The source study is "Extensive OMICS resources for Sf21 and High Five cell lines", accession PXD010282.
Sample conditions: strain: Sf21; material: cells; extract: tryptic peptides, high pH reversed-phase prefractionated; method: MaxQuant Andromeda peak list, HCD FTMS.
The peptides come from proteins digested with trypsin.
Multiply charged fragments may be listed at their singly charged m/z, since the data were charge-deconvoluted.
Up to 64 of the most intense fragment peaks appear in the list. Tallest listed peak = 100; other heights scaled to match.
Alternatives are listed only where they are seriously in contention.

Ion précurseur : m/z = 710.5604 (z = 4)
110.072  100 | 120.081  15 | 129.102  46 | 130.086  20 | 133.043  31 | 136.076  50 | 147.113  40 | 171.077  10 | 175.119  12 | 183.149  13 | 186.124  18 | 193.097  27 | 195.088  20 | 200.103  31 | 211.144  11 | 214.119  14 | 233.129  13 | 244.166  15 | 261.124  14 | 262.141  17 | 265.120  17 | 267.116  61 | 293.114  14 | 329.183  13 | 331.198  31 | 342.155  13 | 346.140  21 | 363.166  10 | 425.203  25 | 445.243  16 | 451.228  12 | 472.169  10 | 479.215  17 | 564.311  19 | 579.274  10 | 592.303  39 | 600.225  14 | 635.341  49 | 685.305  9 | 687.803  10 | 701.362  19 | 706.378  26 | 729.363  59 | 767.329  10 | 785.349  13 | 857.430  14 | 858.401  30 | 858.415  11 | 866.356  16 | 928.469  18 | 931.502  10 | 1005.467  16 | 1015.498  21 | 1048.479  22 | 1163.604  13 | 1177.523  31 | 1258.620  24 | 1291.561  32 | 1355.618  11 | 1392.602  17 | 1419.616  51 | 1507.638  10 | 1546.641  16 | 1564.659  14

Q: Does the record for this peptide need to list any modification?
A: Yes, the peptide is modified: carbamidomethylation on C15.

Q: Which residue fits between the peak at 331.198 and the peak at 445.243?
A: The gap amounts to 114.045; the matching residue is asparagine (N) at residue mass 114.043.

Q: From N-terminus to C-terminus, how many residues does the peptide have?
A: It contains 26 residues.

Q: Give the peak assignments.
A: [(110.072, "immonium H"), (120.081, "immonium F"), (129.102, "y(1)-H2O+"), (130.086, "y(1)-NH3+"), (133.043, "immonium C(cam)"), (147.113, "y(1)+"), (195.088, "b(2)+"), (200.103, "int(AGA)"), (214.119, "y(4)-H2O++"), (331.198, "y(3)+"), (342.155, "b(3)+"), (445.243, "y(4)+"), (479.215, "b(4)+"), (592.303, "b(5)+"), (687.803, "b(12)-H2O++"), (701.362, "a(6)+"), (729.363, "b(6)+"), (857.430, "y(8)+"), (858.401, "b(7)+"), (928.469, "y(9)+"), (1005.467, "b(8)+"), (1015.498, "y(10)+"), (1177.523, "b(10)+"), (1291.561, "b(11)+"), (1392.602, "b(12)+"), (1546.641, "b(14)-NH3+")]

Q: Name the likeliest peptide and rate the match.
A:
  HGFHIHEFGDNTNGC[Carbamidomethyl]TSAGAHFNPSK [0.90]

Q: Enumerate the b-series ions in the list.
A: b2, b3, b4, b5, b6, b7, b8, b10, b11 and b12.

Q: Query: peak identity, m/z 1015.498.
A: The identity of the m/z 1015.498 peak is y(10)+: the last 10 residues (SAGAHFNPSK), charge 1+.

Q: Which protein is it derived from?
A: Superoxide dismutase [Cu-Zn] (LOC118276181, A0A9E8G712, Spodoptera frugiperda), residues 42 to 67 (shared; other genes: 1).